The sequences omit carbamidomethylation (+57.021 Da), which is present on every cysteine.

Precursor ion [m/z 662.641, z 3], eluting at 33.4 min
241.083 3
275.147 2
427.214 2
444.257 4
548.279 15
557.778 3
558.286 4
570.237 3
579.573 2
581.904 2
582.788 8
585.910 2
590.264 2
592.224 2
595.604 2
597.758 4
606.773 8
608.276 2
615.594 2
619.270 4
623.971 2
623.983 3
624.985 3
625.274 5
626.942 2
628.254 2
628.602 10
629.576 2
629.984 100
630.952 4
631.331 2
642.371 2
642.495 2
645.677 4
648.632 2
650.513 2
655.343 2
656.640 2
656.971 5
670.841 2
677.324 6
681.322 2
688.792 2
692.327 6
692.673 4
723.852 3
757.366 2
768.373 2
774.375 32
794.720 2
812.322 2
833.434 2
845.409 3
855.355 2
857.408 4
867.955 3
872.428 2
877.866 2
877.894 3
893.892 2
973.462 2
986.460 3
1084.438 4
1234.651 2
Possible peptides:
1. SLSRPNS[Phospho]FDKPEPFER [fairly high, 95%]
Bonds covered: 7 of 15
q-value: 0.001
Protein's organism: Homo sapiens
Specificity: one end was not made by the enzyme
Interpreted peaks: [(629.984, "prec-98^3"), (774.375, "y6"), (548.279, "y4"), (606.773, "b10^2"), (582.788, "y9^2"), (677.324, "y5"), (656.971, "prec-17^3"), (597.758, "b10-18^2"), (857.408, "b15-98^2"), (1084.438, "b9"), (444.257, "b4"), (986.460, "b9-98"), (557.778, "b10-98^2"), (655.343, "b6"), (757.366, "y6-17"), (656.640, "prec-18^3"), (670.841, "b12-98^2")]

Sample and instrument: Source species: Homo sapiens. The protein sample was treated with trypsin for digestion. Acquisition instrument: autoflex.